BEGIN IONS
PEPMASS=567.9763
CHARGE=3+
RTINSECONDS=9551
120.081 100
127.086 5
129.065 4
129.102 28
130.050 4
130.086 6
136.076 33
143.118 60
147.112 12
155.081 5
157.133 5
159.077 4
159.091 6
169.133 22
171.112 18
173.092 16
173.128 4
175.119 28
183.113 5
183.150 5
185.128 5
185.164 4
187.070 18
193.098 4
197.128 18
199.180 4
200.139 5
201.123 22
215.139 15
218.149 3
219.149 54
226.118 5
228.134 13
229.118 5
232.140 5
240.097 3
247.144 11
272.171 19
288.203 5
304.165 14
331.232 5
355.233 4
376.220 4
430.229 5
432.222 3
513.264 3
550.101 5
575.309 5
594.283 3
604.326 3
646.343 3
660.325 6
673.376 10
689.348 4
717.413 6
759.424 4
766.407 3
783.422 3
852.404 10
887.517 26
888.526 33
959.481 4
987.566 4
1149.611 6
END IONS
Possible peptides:
* GLGEPVFDKLEADLAK (confidence 0.95)
* GLGEPVFDKLEADIAK (confidence 0.05)
Modifications: none
Molecular formula: C77H124N18O25
Bonds covered: 10 of 15
Order taken from the database: G1-L2, P5-V6, F7-D8, E11-D13
Marked peaks, assuming the first: 120.081 is immonium F, 129.102 is y_1-18, 130.086 is y_1-17, 143.118 is a_2, 147.112 is y_1, 171.112 is b_2, 200.139 is a_3, 201.123 is y_2-17, 218.149 is y_2, 228.134 is b_3, 331.232 is y_3, 575.309 is y_10^2, 646.343 is y_6, 673.376 is y_12^2, 759.424 is y_7, 766.407 is y_14^2, 887.517 is y_8, 1149.611 is y_10

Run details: Enzymatic digestion was performed using trypsin. The fragmentation method was HCD, and the measurements were made on Q Exactive.